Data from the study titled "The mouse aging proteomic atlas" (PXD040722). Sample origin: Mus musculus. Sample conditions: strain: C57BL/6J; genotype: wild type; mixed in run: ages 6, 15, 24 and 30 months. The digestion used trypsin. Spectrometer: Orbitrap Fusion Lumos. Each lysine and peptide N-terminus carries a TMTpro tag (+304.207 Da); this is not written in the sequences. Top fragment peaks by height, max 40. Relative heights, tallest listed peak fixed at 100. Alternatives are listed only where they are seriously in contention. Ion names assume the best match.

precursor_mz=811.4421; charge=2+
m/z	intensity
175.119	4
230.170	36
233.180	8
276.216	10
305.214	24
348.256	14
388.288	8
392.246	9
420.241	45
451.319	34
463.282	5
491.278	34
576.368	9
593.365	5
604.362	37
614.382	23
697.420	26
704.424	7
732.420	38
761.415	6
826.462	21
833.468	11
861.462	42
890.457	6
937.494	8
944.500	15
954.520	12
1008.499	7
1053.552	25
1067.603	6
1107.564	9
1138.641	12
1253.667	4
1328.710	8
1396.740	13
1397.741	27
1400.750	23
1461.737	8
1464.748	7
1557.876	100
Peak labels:
* 451.319 = y1
* 614.382 = y2
* 761.415 = y3
* 890.457 = y4
* 420.241 = b1
* 491.278 = b2
* 604.362 = b3
* 732.420 = b4
* 861.462 = b5
* 1008.499 = b6
* 697.420 = y3-CH4SO
* 826.462 = y4-CH4SO
* 954.520 = y5-CH4SO
* 1067.603 = y6-CH4SO
* 1138.641 = y7-CH4SO
* 944.500 = b6-CH4SO
* 1107.564 = b7-CH4SO
* 392.246 = a1
* 463.282 = a2
* 576.368 = a3
* 704.424 = a4
* 833.468 = a5
* 305.214 = intact tag
First choice: DALQEM[Oxidation]YK - confident
Mods: oxidation on M6 | Monoisotopic mass: 1620.8678 Da | Backbone bonds with an ion: 7 of 7 | From protein: 1-acyl-sn-glycerol-3-phosphate acyltransferase gamma (Agpat3, Q9D517) | Taxon: Mus musculus